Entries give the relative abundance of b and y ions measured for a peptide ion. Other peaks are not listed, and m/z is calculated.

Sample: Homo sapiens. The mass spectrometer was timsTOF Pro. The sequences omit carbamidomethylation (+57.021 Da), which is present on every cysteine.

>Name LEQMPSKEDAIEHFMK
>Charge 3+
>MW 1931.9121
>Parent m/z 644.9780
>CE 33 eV
[243.1339 1654] <b2>
[346.1653 1905] <y5 2+>
[371.1925 3510] <b3>
[402.7073 1401] <y6 2+>
[425.2217 2110] <y3>
[472.2313 1401] <b8 2+>
[495.7393 1654] <y8 2+>
[502.2330 1260] <b4>
[529.7448 1543] <b9 2+>
[560.2606 1385] <y9 2+>
[562.2806 2851] <y4>
[565.2634 1086] <b10 2+>
[624.3081 1842] <y10 2+>
[667.8241 1684] <y11 2+>
[686.3267 1323] <b12 2+>
[691.3232 2079] <y5>
[716.3505 9999] <y12 2+>
[754.8561 945] <b13 2+>
[781.8707 1953] <y13 2+>
[804.4073 2284] <y6>
[828.3903 1150] <b14 2+>
[845.9000 3811] <y14 2+>
[875.4444 2739] <y7>
[910.4213 2362] <y15 2+>
[990.4713 3967] <y8>
[1058.4823 1401] <b9>
[1119.5139 3764] <y9>
[1129.5194 1039] <b10>
[1247.6089 1543] <y10>
[1334.6409 1276] <y11>
[1371.6461 913] <b12>
[1431.6937 1953] <y12>

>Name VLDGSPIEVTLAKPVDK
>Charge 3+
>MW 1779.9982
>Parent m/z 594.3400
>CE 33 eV
[213.1598 9535] <b2>
[361.2082 4960] <y3>
[458.2609 9765] <y4>
[586.3559 1395] <y5>
[655.3900 8915] <y12 2+>
[657.3930 5424] <y6>
[662.3796 4882] <b13 2+>
[698.9059 6279] <y13 2+>
[770.4771 5815] <y7>
[811.4196 5893] <b8>
[841.4722 7753] <y16 2+>
[871.5247 5117] <y8>
[970.5931 3642] <y9>
[1099.6357 9999] <y10>
[1212.7198 1860] <y11>

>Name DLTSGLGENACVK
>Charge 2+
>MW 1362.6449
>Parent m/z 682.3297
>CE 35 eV
[474.2195 9999] <b5>
[477.2490 9765] <y4>
[587.3035 5292] <b6>
[591.2919 9291] <y5>
[644.3250 6118] <b7>
[777.3560 7763] <y7>
[890.4400 6943] <y8>
[947.4615 5292] <y9>
[1034.4935 8822] <y10>
[1135.5413 5649] <y11>

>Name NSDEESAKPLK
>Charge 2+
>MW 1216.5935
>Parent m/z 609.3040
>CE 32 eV
[317.1092 4926] <b3>
[357.2496 9999] <y3>
[485.3446 6689] <y4>
[556.3817 4484] <y5>
[643.4138 6249] <y6>
[662.2264 6176] <b6>
[733.2635 6030] <b7>
[772.4564 4118] <y7>
[861.3585 5219] <b8>
[901.4989 5883] <y8>

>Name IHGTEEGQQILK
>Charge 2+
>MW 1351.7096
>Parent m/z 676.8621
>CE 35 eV
[409.2194 9999] <b4>
[686.4196 3557] <y6>
[815.4622 8461] <y7>
[1093.5272 7114] <b10>
[1102.5739 8271] <y10>

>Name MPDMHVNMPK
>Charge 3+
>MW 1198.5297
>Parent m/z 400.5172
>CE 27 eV
[344.1275 9999] <b3>
[363.1918 7743] <y6 2+>
[375.2061 4360] <y3>
[428.7120 7367] <y7 2+>
[486.2255 8647] <y8 2+>
[489.2490 5185] <y4>
[534.7519 7817] <y9 2+>
[588.3174 4360] <y5>
[612.2269 8422] <b5>
[725.3763 5263] <y6>
[856.4168 5185] <y7>
[971.4437 3308] <y8>

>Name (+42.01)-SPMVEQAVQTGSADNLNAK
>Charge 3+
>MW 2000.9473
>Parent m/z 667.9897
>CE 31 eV
[332.1928 9333] <y3>
[337.6770 9418] <y6 2+>
[495.7462 9999] <y10 2+>
[674.3468 4584] <y6>
[745.3839 2083] <y7>
[773.3788 3750] <y15 2+>
[785.3498 5333] <b7>
[888.4333 7750] <y17 2+>
[889.4374 7163] <y9>
[1644.8187 750] <y16>

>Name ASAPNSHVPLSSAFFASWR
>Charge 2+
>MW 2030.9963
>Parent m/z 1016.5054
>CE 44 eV
[665.3002 9999] <b7>
[764.3686 6347] <b8>
[861.4213 5810] <b9>
[974.5054 6586] <b10>
[1061.5375 5390] <b11>
[1268.6422 6108] <y11>

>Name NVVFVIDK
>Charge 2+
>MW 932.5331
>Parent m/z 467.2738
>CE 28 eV
[313.1870 5136] <b3>
[375.2238 6039] <y3>
[474.2922 9652] <y4>
[621.3607 9999] <y5>
[720.4291 7914] <y6>

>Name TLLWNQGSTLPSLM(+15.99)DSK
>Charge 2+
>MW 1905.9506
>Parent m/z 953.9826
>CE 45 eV
[756.4039 6987] <b6>
[813.4254 8490] <b7>
[900.4574 7123] <b8>
[1007.5078 9999] <y9>
[1094.5398 7260] <y10>
[1151.5613 4658] <y11>